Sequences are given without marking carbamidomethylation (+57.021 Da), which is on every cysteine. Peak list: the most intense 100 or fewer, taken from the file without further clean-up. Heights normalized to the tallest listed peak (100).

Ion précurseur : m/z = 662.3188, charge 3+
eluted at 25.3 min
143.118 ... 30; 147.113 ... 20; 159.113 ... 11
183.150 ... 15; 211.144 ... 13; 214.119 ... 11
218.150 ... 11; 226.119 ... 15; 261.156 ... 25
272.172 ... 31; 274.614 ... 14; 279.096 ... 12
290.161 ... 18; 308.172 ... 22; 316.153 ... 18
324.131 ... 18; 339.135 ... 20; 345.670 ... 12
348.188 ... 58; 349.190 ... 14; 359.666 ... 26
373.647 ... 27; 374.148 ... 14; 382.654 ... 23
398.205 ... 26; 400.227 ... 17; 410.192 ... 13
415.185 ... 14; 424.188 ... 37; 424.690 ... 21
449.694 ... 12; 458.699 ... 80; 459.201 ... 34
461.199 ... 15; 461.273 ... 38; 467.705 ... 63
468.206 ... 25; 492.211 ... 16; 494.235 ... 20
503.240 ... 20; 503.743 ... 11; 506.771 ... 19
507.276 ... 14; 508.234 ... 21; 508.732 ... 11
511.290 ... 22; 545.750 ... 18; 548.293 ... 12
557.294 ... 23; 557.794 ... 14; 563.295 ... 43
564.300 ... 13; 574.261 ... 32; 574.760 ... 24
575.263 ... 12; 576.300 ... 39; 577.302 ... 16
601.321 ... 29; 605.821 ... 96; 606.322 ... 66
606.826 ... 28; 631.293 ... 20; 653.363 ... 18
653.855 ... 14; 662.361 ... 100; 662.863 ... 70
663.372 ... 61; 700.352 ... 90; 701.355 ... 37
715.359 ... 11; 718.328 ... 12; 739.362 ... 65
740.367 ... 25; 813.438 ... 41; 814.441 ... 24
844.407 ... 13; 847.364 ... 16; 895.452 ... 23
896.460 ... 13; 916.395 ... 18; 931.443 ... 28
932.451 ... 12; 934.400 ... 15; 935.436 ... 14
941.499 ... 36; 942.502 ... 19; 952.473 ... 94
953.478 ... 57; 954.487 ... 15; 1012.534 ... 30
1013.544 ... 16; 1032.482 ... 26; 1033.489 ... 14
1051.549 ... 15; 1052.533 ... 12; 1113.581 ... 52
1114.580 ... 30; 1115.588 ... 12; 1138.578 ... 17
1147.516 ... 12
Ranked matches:
  GIHGEHSESVGGVYDISNK (secure)
PTMs: none
Theoretical neutral mass: 1983.9286 Da
Precursor mass error: +3.0 ppm
Intensity explained: 44%
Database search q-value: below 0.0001
Order not shown by the fragments: G1-H3, G4-E5
Fragment ions:
147.113,y1
261.156,y2
348.188,y3
461.273,y4
576.300,y5
739.362,y6
895.452,y8
952.473,y9
1051.549,y10
1138.578,y11
308.172,b3
494.235,b5
631.293,b6
316.153,b6++
718.328,b7
359.666,b7++
847.364,b8
424.188,b8++
934.400,b9
467.705,b9++
545.750,b11++
1147.516,b12
574.261,b12++
290.161,b3-H2O
415.185,b8-H2O++
916.395,b9-H2O
458.699,b9-H2O++
508.234,b10-H2O++
143.118,a2
214.119,internal VGG
279.096,internal YD
324.131,internal HGE
349.190,y3 M+1
424.690,b8++ M+1
459.201,b9-H2O++ M+1
468.206,b9++ M+1
508.732,b10-H2O++ M+1
574.760,b12++ M+1
575.263,b12++ M+2
577.302,y5 M+1
740.367,y6 M+1
896.460,y8 M+1
953.478,y9 M+1
954.487,y9 M+2
Probably co-isolated: LPTAQIHYQPR, 2+, precursor 662.36. Ions: b2 211.144, y2 272.172, b5 511.290, y4 563.295, y5 700.352, y6 813.438, y7 941.499, y8 1012.534, y9 1113.581

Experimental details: Protein cleavage by trypsin. Acquired with HCD fragmentation.